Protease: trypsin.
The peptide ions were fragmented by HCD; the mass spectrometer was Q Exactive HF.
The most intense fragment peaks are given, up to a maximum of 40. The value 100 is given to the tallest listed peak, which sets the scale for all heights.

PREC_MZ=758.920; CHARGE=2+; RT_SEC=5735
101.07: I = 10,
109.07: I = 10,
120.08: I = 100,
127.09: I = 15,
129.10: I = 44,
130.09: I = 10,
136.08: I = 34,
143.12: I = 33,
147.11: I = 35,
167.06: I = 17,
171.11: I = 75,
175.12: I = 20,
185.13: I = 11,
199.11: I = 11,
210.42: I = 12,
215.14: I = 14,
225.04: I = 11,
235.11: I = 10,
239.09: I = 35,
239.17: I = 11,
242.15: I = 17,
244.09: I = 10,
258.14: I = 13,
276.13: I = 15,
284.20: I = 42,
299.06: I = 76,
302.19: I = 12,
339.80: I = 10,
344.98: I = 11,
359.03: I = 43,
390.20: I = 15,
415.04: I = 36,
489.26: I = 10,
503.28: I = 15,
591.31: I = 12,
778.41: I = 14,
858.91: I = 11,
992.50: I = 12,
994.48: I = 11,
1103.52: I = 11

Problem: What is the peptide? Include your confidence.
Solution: VALLQDVFQINEK
ID confidence: 99%

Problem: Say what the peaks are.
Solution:
- 147.11: y1
- 390.20: y3
- 503.28: y4
- 778.41: y6
- 992.50: y8
- 171.11: b2
- 284.20: b3
- 129.10: y1-H2O
- 130.09: y1-NH3
- 258.14: y2-H2O
- 143.12: a2
- 185.13: int AL
- 242.15: int LQ
- 244.09: int QD
- 101.07: imm(Q)
- 120.08: imm(F)

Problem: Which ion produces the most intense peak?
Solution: At m/z 120.08 the ion is imm(F), which denotes the immonium ion of phenylalanine.

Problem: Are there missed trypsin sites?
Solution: No missed sites.

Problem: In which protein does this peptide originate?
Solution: Uncharacterized protein (PHATRDRAFT_46281, B7G0P6), residues 804 to 816.